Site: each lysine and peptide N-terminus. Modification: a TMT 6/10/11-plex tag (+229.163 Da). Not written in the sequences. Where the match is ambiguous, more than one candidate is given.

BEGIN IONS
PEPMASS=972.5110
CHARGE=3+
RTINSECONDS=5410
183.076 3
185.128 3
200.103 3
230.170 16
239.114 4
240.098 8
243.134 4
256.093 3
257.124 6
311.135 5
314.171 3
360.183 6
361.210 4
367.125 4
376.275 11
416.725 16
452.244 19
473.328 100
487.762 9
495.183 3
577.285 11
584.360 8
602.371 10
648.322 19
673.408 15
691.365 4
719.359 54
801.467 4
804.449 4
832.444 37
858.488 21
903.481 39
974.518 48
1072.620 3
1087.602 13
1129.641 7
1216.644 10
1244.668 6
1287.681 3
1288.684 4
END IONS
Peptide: MSEAALAAIEAQQQDGTIGQAEPK
Confidence in the match: 0.99
Mods: only the fixed ones
Formula: C118[13C]8H209N31[15N]2O43S
Calculated mass: 2914.5112 Da
Error: -0.0 ppm
Share of listed intensity explained: 86%
Backbone bonds with an ion: 19 of 23
Order not shown by the fragments: S2-E3, T17-I18
Assigned peaks: 185.13 is internal-AL, 200.10 is internal-AQ, 230.17 is intact tag, 243.13 is internal-IE, 257.12 is internal-QQ, 314.17 is internal-AIE, 361.21 is b1, 376.28 is y1, 473.33 is y2, 577.29 is b3, 584.36 is y3-H2O, 602.37 is y3, 648.32 is b4, 673.41 is y4, 691.37 is a5, 719.36 is b5, 801.47 is y5, 804.45 is a6, 832.44 is b6, 858.49 is y6, 903.48 is b7, 974.52 is b8, 1072.62 is y8, 1087.60 is b9, 1129.64 is y9, 1216.64 is b10, 1244.67 is y10, 1287.68 is b11, 1288.68 is b11 13C

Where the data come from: Derived from Drosophila melanogaster. Recorded for this sample: run type: fraction series; strain: w1118; material: thorax (skeletal muscle), male; mixed conditions: age 1 week and 8 weeks; fraction: 12. Digestion: trypsin. Instrument: Orbitrap Fusion; fragmentation: HCD.